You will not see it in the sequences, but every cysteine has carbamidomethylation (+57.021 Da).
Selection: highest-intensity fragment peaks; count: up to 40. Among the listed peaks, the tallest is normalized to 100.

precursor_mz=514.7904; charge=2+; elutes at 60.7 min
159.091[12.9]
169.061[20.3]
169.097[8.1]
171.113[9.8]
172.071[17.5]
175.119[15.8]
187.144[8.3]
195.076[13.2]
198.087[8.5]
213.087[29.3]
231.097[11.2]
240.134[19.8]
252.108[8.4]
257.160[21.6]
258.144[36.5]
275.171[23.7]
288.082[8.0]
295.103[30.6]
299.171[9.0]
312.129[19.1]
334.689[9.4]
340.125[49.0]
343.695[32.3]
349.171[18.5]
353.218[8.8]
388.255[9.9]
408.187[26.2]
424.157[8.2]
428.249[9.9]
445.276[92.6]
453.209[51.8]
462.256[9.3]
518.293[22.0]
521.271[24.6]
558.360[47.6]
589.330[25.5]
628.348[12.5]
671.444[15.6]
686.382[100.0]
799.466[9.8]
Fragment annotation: b2-H2O at 169.061, y2-H2O at 257.160, y2-NH3 at 258.144, y2 at 275.171, int. GLQ at 299.171, b4-H2O at 340.125, y3 at 388.255, y4-NH3 at 428.249, y4 at 445.276, b5-H2O at 453.209, y5 at 558.360, y6 at 671.444
Candidate: EGGNLIGLQK
Match probability: 0.99
Alternatives: none found
Mods: none
Monoisotopic mass: 1027.5662 Da
Mass error: +0.0 ppm
Bonds covered: 5 of 9
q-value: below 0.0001
From protein: Glutamate--cysteine ligase (gshA, Q5LMD8)
Protein's organism: Ruegeria pomeroyi
Measured neutral mass: 1027.566 Da
Residues the ladder does not order: E1-N4, Q9-K10

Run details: Species listed for the study: Alteromonas macleodii and Ruegeria pomeroyi DSS-3. The sample: strain: DSS-3; material: cells; medium: glucose + acetate. Proteolysis: trypsin. The mass spectrometer was Orbitrap Fusion.